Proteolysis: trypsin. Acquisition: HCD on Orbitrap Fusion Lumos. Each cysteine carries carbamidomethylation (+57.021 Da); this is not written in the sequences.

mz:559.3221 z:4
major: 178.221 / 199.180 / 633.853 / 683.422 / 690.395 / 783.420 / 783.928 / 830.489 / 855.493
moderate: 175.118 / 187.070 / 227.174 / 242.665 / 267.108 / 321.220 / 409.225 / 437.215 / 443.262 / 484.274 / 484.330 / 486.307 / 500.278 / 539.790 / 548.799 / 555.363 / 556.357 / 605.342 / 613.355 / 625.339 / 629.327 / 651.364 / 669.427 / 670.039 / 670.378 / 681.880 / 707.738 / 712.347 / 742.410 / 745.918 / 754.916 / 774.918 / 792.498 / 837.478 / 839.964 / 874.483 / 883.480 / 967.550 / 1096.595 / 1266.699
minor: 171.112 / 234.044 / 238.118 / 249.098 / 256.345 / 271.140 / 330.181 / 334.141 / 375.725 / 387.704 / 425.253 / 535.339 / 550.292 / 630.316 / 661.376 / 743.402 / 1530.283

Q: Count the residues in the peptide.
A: 19 residues.

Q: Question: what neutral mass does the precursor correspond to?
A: Applying (m/z − 1.00728) × 4 yields 2233.259 Da.

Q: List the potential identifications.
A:
  ILK[GG]SLGELGLEHFQAPLVR	0.99

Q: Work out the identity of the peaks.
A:
  171.112 internal LG
  175.118 y1
  187.070 internal GE
  199.180 a2
  227.174 b2
  242.665 y4 2+
  249.098 internal EH-H2O
  267.108 internal EH
  425.253 internal LK[GG]S-H2O
  437.215 internal GLEH
  443.262 internal LK[GG]S
  484.274 y8 2+
  484.330 y4
  539.790 y9-H2O 2+
  548.799 y9 2+
  555.363 y5
  605.342 y10 2+
  625.339 y11-NH3 2+
  633.853 y11 2+
  669.427 b5
  670.039 y17 3+
  670.378 y17 3+ isotope
  681.880 y12-NH3 2+
  683.422 y6
  690.395 y12 2+
  707.738 y18 3+
  745.918 y13-H2O 2+
  754.916 y13 2+
  774.918 y14-NH3 2+
  783.420 y14 2+
  783.928 y14 2+ isotope
  830.489 y7
  837.478 b7-H2O
  839.964 y15 2+
  855.493 b7
  874.483 y16-H2O 2+
  883.480 y16 2+
  967.550 y8
  1096.595 y9
  1266.699 y11

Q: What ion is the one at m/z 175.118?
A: Peak at m/z 175.118, assigned y1: the last residue (R), charge 1+.

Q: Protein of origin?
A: Opioid growth factor receptor (OGFR, Q9NZT2), residues 216 to 234.